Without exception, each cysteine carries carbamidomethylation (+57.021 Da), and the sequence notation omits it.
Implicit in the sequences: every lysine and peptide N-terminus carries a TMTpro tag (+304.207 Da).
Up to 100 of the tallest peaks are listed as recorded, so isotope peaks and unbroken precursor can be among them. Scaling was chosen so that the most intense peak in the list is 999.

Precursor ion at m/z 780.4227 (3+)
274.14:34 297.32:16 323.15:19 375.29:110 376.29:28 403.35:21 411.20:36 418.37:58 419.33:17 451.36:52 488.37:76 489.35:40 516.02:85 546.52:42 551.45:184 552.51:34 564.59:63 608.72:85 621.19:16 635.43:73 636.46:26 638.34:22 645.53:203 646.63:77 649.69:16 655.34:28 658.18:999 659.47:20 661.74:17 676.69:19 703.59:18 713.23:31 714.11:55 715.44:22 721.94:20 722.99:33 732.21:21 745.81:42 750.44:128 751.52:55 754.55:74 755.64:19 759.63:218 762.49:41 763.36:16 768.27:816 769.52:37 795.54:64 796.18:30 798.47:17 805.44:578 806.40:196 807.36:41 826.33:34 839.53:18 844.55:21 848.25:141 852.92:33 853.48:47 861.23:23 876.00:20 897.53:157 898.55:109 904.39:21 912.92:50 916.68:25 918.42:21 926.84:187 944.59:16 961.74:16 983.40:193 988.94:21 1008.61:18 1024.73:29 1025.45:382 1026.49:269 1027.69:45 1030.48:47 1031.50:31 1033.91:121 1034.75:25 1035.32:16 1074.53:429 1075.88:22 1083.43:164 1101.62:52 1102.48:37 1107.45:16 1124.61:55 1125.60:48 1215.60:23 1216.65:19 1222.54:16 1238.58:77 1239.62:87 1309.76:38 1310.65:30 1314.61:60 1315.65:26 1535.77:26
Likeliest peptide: IAGVCPQANVQFDFLTVR, probability 0.99
Modified residues: only the fixed ones; Elemental formula: C99[13C]7H168N26[15N]2O29S; Calculated mass: 2338.2428 Da; Precursor mass error: +1.5 ppm; Intensity explained: 79%; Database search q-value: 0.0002; Source protein: ABC-type organic anion transporter ABCA8B (Abca8b, Q8K440); Location: 558-575; Measured neutral mass: 2338.246 Da; Residues whose order the peaks leave open: A2-G3, P6-Q7
Peak assignments: 274.14 is y2; 375.29 is y3; 376.29 is y3+i; 418.37 is b1; 419.33 is b1+i; 488.37 is y4; 516.02 is b7²⁺; 546.52 is b3; 551.45 is b8²⁺; 608.72 is b9²⁺; 635.43 is y5; 636.46 is y5+i; 645.53 is b4; 646.63 is b4+i; 655.34 is y11²⁺; 658.18 is b10²⁺; 721.94 is b11²⁺; 750.44 is y6; 751.52 is y6+i; 759.63 is y13-NH3²⁺; 768.27 is y13²⁺; 795.54 is b12²⁺; 805.44 is b5; 806.40 is b5+i; 848.25 is y14²⁺; 852.92 is b13²⁺; 897.53 is y7; 898.55 is y7+i; 926.84 is b14²⁺; 983.40 is b15²⁺; 1025.45 is y8; 1026.49 is y8+i; 1033.91 is b16²⁺; 1074.53 is b17-H2O²⁺; 1083.43 is b17²⁺; 1101.62 is b8; 1102.48 is b8+i; 1124.61 is y9; 1125.60 is y9+i; 1215.60 is b9; 1216.65 is b9+i; 1309.76 is y11; 1310.65 is y11+i

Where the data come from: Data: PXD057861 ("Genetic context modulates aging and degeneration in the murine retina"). This sample is of Mus musculus origin. Conditions of this sample: material: retina; mixed conditions: nine mouse strains at 4, 12 and 18 months, both sexes, plus pooled carrier channel. Proteins were cut into peptides with trypsin. Fragmentation by CID; spectra measured on Orbitrap Eclipse. Fragments were measured at unit resolution, so match them within 0.5 m/z.